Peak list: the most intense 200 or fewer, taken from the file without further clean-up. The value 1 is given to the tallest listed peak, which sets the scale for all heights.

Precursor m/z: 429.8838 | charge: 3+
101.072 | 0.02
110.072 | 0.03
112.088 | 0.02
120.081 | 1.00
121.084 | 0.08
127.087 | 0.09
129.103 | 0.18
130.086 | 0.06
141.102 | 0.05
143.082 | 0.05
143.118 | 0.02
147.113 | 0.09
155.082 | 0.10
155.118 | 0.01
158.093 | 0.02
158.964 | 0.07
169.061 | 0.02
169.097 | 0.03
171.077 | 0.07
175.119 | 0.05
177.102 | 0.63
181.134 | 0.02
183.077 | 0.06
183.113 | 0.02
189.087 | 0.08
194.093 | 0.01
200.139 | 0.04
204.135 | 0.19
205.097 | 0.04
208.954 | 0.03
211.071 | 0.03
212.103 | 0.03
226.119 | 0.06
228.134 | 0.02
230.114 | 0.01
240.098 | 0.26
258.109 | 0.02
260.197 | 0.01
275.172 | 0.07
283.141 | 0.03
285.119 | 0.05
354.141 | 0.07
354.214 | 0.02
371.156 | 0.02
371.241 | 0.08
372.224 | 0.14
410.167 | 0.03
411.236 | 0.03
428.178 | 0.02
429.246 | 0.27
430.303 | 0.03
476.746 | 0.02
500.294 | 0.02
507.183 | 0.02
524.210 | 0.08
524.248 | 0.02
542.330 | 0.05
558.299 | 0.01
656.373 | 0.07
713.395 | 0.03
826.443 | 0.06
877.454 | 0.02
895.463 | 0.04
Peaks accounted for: y(1) (147.113), y(2) (204.135), y(3) (275.172), y(4) (372.224), y(6) (542.330), y(7) (656.373), y(8) (713.395), y(9) (826.443), b(2) (205.097), y(1)-H2O (129.103), y(1)-NH3 (130.086), y(4)-H2O (354.214), y(10)-H2O (895.463), y(11)-H2O 2+ (476.746), a(2) (177.102), internal-GP-CO (127.087), internal-PA-CO (141.102), internal-P[+15.9949]G-CO (143.082), internal-GP (155.082), internal-PA (169.097), internal-P[+15.9949]G (171.077), internal-NI-CO (200.139), internal-GPA (226.119), internal-NI (228.134), internal-P[+15.9949]GS-H2O (240.098), internal-P[+15.9949]GS (258.109), internal-GPAG (283.141), internal-P[+15.9949]GN (285.119), internal-P[+15.9949]GSP[+15.9949] (371.156), internal-P[+15.9949]GSP[+15.9949]G (428.178), imm F (120.081), imm F 13C (121.084)
Top hit: GFP[+15.9949]GSP[+15.9949]GNIGPAGK (70%)

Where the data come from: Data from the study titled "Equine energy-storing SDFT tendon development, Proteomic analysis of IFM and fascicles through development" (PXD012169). This sample is of Equus caballus origin. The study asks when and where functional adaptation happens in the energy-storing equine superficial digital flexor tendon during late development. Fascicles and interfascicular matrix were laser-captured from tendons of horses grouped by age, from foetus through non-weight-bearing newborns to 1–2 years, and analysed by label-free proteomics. Recorded for this sample: material: superficial digital flexor tendon fascicles; time: 0 days (not weight-bearing). Protein digestion was performed with trypsin. Acquisition instrument: Q Exactive.